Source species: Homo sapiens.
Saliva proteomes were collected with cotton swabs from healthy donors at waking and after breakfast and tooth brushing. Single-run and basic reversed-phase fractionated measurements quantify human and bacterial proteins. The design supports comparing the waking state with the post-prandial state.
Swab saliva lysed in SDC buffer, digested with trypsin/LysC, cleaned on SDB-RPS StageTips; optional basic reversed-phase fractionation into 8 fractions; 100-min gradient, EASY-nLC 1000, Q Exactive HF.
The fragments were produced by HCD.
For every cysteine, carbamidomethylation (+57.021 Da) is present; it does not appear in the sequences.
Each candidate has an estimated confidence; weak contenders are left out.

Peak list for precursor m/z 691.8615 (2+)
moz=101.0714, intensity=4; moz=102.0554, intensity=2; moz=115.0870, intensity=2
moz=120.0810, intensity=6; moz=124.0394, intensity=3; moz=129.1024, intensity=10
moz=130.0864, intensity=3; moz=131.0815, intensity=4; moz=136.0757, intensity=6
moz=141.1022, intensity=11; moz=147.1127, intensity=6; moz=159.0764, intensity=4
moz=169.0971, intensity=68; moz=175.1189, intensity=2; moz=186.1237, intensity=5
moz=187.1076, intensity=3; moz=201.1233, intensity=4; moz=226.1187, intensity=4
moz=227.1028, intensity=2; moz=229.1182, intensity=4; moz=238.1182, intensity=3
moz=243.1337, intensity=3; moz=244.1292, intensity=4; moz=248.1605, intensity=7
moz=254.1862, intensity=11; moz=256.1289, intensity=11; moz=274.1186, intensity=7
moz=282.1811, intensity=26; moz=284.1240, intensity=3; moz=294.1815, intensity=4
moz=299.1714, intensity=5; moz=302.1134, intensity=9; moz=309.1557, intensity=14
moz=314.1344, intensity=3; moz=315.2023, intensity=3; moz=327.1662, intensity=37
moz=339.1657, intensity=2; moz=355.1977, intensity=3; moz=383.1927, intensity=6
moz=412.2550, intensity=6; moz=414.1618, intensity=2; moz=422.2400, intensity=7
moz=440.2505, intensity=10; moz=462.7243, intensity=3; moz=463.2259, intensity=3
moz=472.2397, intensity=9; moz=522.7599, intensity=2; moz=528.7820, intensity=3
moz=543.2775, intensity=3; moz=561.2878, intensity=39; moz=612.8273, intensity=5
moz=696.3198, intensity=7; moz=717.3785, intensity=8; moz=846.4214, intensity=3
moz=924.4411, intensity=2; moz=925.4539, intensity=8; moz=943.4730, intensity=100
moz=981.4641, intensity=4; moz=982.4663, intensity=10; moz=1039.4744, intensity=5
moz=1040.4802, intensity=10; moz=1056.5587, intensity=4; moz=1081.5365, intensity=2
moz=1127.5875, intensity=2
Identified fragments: 147.1127 is y1 +K; 248.1605 is y2 +T; 561.2878 is y5 +PTD; 717.3785 is y7 +GV; 846.4214 is y8 +E; 943.4730 is y9 +P; 472.2397 is y9^2; 1056.5587 is y10 +I; 528.7820 is y10^2; 1127.5875 is y11 +A; 612.8273 is y12^2 +P; 159.0764 is b2 +SA; 256.1289 is b3 +P; 327.1662 is b4 +A; 440.2505 is b5 +I; 129.1024 is y1-18; 130.0864 is y1-17; 543.2775 is y5-18; 925.4539 is y9-18; 238.1182 is b3-18; 309.1557 is b4-18; 422.2400 is b5-18; 131.0815 is a2; 299.1714 is a4; 412.2550 is a5; 141.1022 is int AP-28; 169.0971 is int AP; 227.1028 is int PE; 282.1811 is int PAI; 284.1240 is int PEG; 314.1344 is int PTD; 355.1977 is int GVPT; 383.1927 is int PEGV; 102.0554 is E immonium
First choice: SAPAIPEGVPTDTK
Assignment confidence: almost certain, 99%
PTMs: none | Chemical formula: C60H99N15O22 | Calculated monoisotopic mass: 1381.7089 Da | Precursor mass error: -0.3 ppm | Matched intensity: 76% | Bonds covered: 9 of 13 | From protein: Charged multivesicular body protein 5 (CHMP5, Q9NZZ3) | Precursor neutral mass: 1381.708 Da | Residues the ladder does not order: S1-A2, G8-V9, P10-D12